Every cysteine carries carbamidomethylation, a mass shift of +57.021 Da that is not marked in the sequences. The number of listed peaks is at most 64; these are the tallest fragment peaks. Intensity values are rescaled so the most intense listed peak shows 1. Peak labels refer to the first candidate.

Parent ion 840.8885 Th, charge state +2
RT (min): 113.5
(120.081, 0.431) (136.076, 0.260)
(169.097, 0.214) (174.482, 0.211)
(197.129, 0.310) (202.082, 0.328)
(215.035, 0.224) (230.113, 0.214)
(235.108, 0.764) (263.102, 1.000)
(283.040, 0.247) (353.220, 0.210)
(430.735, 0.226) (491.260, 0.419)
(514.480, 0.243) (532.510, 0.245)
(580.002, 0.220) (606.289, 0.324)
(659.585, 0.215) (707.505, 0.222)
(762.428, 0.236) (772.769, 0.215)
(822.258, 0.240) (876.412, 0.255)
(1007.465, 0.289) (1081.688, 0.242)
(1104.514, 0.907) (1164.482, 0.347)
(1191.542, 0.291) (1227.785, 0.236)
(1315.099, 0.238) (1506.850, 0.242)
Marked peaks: 491.260 [y(4)+], 606.289 [y(5)+], 876.412 [y(8)+], 1007.465 [y(9)+], 1104.514 [y(10)+], 1191.542 [y(11)+], 263.102 [b(2)+], 235.108 [a(2)+], 202.082 [NS internal], 120.081 [Imm-F]
Sequence: DFLNSPMAQADWSAK
ID confidence: very high
Precursor error: +0.6 ppm
Matched intensity: 49%
Bond coverage: 7 of 14
From protein: Myosin, heavy chain 11a, smooth muscle (MYH11, A0A671WNR2)
Protein positions: 18-32
Species: Sparus aurata
Order not shown by the fragments: D1-F2, L3-N4, A8-A10, W12-K15

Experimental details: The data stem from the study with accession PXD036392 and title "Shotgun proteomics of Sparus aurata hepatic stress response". The sample under study is from Sparus aurata. Recorded for this sample: material: liver; trial: overcrowding; time: 54 days. Protease: trypsin. Data were collected on Q Exactive.